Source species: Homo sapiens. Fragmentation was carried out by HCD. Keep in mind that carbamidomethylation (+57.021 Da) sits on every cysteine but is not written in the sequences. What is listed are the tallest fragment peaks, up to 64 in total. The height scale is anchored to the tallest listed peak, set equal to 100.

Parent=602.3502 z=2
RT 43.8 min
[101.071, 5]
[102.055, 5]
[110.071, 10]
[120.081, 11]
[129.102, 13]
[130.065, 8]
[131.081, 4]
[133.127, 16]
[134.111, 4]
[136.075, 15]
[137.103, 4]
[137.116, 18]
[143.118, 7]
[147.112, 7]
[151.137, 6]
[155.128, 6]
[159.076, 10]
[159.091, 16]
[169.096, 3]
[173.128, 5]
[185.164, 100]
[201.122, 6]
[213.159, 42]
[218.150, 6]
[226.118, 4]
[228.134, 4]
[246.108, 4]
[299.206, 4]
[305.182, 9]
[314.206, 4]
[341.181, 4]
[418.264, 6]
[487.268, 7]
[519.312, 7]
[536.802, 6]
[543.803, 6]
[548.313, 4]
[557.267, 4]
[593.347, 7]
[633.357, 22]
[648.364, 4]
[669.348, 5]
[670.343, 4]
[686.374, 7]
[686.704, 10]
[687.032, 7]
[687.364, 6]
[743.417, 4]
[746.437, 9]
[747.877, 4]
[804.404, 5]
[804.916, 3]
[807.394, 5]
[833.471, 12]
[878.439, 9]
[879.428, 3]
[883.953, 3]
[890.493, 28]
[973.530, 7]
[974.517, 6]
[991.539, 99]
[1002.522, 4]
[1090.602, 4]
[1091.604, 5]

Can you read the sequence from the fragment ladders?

The precursor sits at m/z 602.3502 with charge 2+, so the neutral mass is 1202.686 Da.

y-ion ladder, read starting at the C-terminus, from H2O plus a proton (19.018):
y1 147.112: +128.094 = K
y2 218.150: +71.038 = A
y3 305.182: +87.032 = S
y4 418.264: +113.082 = L/I
y5 519.312: +101.048 = T
y6 633.357: +114.045 = N
y7 746.437: +113.080 = L/I
y8 833.471: +87.034 = S
y9 890.493: +57.022 = G
y10 991.539: +101.046 = T
y11 1090.602: +99.063 = V
Intact peptide (MH+) less the final y ion: 113.09 = L/I

b series from the N-terminal end, starting value H+ (1.007):
b2 213.159: +212.152 = possibly L/I + V
b3 314.206: +101.047 = T

Spectrum assigned to LVTGSINTLSAK (calc. 1202.687 Da). The steps do not tell L from I, so the letters chosen there are not shown by the ladders.

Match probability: 0.99
Labelled peaks:
a2	185.164
y10	991.539
b2	213.159
y9	890.493
y6	633.357
y1-H2O	129.102
y8	833.471
internal TG	159.076
y7	746.437
y3	305.182
y10-H2O	973.530
y5	519.312
p-H2O++	593.347
y10-H2O++	487.268
y1	147.112
y11-H2O++	536.802
y2-NH3	201.122
y4	418.264
y2	218.150
y10-NH3	974.517
y11 isotope	1091.604
internal TGS	246.108
internal TG-CO	131.081
internal IN	228.134
y11	1090.602
b3	314.206